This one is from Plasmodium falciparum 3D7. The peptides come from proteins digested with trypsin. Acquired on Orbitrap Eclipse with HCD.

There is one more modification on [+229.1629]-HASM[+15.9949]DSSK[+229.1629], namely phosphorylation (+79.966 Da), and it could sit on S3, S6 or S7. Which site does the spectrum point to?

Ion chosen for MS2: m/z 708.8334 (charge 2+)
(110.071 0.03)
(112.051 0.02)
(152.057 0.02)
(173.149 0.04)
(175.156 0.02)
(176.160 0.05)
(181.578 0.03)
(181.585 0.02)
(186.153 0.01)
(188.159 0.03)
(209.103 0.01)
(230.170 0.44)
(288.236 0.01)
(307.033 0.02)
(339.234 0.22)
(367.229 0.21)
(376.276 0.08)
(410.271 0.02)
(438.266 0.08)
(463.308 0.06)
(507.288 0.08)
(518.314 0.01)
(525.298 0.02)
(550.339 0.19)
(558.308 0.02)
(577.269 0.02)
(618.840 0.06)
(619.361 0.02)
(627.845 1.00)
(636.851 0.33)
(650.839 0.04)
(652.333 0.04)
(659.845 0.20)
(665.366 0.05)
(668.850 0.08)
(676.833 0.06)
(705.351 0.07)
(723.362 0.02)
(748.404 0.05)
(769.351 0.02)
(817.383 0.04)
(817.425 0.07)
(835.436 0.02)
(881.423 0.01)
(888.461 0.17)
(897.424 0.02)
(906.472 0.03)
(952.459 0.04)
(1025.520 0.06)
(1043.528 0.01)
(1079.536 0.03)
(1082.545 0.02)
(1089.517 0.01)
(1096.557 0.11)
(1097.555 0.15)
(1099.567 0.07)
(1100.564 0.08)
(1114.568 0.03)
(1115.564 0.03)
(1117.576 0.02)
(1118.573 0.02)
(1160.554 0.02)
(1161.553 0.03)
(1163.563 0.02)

Checked against y3 at 550.339 and y4 at 665.366: S3 fits, no fit for S6. The modification must be on S3, not on S7, to fit y2 at 463.308, y3 at 550.339 and y4 at 665.366. The site is S3, and the peptide is written [+229.1629]-HAS[+79.9663]M[+15.9949]DSSK[+229.1629].

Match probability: 99%
Matched peaks: imm H = 110.071, cleaved tag = 230.170, a1 = 339.234, b1 = 367.229, y1 = 376.276, a2 = 410.271, b2 = 438.266, y2 = 463.308, b3-H3PO4 = 507.288, y3 = 550.339, a3 = 577.269, precursor-H3PO4^2 = 659.845, y4 = 665.366, precursor-CH4SO^2 = 676.833, y5-CH4SO = 748.404, b5-H3PO4 = 769.351, y6-H3PO4 = 881.423, y7-H3PO4 = 952.459